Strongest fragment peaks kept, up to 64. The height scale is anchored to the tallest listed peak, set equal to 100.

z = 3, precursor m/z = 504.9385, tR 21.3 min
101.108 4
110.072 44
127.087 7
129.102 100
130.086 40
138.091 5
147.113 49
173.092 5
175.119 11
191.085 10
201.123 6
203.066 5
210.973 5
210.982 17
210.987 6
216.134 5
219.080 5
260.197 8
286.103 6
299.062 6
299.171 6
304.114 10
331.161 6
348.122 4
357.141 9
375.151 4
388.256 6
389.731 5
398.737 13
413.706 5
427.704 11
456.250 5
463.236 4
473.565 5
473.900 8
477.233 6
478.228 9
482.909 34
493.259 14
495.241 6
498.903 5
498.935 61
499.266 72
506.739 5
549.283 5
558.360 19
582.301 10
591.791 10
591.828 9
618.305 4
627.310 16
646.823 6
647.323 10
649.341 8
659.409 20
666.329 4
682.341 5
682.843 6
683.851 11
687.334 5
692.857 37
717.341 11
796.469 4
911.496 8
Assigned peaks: y1-H2O = 129.102, p-NH3^3+ = 499.266, p-H2O^3+ = 498.935, y1 = 147.113, imm. H = 110.072, y1-NH3 = 130.086, y14^2+ = 692.857, y7 = 659.409, y6 = 558.360, b13^2+ = 627.310, y8^2+ = 398.737, b7 = 717.341, b8^2+ = 427.704, b14^2+ = 683.851, b12^2+ = 591.791, int. SDT = 304.114, b9^2+ = 478.228, y12^2+ = 591.828, y2 = 260.197, y13^2+ = 649.341, y9 = 911.496, int. SDT-H2O = 286.103, y4 = 388.256, int. GLGA = 299.171, b3 = 331.161, b10^2+ = 506.739, b2 = 216.134, y8-H2O^2+ = 389.731, int. SD = 203.066, y9^2+ = 456.250, int. TA = 173.092, a1 = 101.108, y8 = 796.469, b13-H2O^2+ = 618.305, int. SDTA = 375.151
Best hit: KSDTAVDHTGLGAIK, tentative; else KSDTAVDHTGIGAIK, tentative

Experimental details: The biological material was derived from Bacillus subtilis subsp. subtilis str. 168. In-cell DSSO crosslinking, lysis, insoluble debris fraction, tryptic digestion, SCX enrichment/fractionation then peptide SEC; LC-MS/MS on Q Exactive HF with Ultimate 3000 UHPLC. Experimental condition: strain: 168; material: cell debris (insoluble fraction); treatment: in-cell crosslinking with DSSO; fraction: SCX 14. The proteins underwent trypsin digestion. Spectrometer: Q Exactive HF.